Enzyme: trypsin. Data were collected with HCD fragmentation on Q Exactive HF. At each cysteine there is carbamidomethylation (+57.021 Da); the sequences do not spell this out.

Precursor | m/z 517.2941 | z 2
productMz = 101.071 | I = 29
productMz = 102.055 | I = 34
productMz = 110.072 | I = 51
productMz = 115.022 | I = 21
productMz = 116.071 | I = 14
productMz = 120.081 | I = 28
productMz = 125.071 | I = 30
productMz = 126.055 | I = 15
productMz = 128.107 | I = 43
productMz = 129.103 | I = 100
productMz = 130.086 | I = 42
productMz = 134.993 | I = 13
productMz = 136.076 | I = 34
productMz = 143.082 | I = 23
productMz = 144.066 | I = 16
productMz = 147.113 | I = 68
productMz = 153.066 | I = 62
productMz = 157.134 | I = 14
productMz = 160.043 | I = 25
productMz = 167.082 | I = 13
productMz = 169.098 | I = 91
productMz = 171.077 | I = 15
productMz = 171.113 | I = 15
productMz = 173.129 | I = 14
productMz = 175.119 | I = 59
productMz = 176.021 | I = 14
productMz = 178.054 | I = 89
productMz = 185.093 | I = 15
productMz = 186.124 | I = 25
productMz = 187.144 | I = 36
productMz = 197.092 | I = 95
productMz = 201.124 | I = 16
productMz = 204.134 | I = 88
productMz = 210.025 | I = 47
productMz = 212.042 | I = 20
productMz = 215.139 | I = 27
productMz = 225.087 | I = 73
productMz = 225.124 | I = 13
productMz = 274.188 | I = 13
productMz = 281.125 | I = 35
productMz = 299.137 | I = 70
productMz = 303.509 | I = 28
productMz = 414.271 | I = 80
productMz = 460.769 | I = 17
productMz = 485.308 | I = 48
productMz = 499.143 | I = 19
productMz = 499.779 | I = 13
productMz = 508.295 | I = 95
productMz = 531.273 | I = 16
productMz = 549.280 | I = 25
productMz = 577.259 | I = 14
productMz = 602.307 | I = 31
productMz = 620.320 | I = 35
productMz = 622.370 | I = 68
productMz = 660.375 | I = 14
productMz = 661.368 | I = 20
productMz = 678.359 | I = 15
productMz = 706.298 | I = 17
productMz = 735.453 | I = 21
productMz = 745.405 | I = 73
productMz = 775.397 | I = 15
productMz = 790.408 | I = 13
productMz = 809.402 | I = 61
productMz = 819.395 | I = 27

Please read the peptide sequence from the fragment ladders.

Since the precursor at m/z 517.2941 has charge 2+, its neutral mass is 1032.574 Da.

For the y series, read from the C-terminus and start from water plus a proton (19.018):
y1 147.113: +128.095 = K
y2 204.134: +57.021 = G
y4 414.271: +210.137 = a gap that may be L/I + P (this step gives no order)
y5 485.308: +71.037 = A
y6 622.370: +137.062 = H
y7 735.453: +113.083 = L/I
Last y ion to MH+: 298.13 = residues not identified by this step

b series | from N-terminus | start H+ (1.007):
b 171.077: +170.070 = residues not identified by this step
b 299.137: +128.060 = Q
b 549.280: +250.143 = a gap that may be H + L/I (this step gives no order)
b 620.320: +71.040 = A

So far the sequence reads [gap 170.070]QLHA[gap 210.137]GK, with masses in place of the unread parts. L = Leu or Ile.

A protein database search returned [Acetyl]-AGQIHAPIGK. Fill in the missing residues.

[Acetyl]-AG weighs 170.069, for the gap of 170.070.
PI weighs 210.137, for the gap of 210.137.
Whole peptide: calculated 1032.572 Da, measured 1032.574.

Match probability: 0.85
Annotation: 101.071 is immonium Q, 110.072 is immonium H, 129.103 is y1-H2O, 130.086 is y1-NH3, 143.082 is a2, 147.113 is y1, 153.066 is b2-H2O, 171.077 is b2, 186.124 is y2-H2O, 204.134 is y2, 281.125 is b3-H2O, 299.137 is b3, 414.271 is y4, 460.769 is y9++, 485.308 is y5, 508.295 is precursor-H2O++, 531.273 is b5-H2O, 549.280 is b5, 602.307 is b6-H2O, 620.320 is b6, 622.370 is y6, 735.453 is y7